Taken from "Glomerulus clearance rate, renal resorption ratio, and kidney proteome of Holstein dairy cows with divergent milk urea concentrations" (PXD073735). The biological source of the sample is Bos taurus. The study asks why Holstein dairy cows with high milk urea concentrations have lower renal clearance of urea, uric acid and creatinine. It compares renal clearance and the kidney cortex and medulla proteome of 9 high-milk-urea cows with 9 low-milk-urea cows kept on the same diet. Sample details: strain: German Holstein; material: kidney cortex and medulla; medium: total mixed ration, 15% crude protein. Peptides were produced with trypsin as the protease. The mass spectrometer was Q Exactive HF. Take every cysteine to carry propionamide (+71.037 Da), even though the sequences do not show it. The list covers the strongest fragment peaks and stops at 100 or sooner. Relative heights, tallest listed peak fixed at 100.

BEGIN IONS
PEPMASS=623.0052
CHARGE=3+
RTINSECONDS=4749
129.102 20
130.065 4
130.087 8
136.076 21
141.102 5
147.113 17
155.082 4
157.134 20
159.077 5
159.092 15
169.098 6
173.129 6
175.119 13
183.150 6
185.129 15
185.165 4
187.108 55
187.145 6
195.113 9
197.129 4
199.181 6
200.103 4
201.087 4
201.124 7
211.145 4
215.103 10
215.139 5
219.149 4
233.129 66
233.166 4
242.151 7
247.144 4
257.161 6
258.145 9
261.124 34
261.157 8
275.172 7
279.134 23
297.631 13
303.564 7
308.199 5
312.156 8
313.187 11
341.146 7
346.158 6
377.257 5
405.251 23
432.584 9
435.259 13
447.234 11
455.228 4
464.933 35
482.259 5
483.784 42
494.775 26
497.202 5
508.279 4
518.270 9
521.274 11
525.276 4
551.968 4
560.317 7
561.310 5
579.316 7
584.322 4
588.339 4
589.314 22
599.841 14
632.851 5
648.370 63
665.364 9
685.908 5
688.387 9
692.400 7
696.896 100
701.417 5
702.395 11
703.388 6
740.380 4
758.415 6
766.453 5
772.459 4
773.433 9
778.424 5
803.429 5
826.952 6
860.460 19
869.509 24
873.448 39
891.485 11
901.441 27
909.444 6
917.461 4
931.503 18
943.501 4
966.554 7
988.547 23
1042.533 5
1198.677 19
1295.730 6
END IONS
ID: unassigned
Observed mass: 1865.994 Da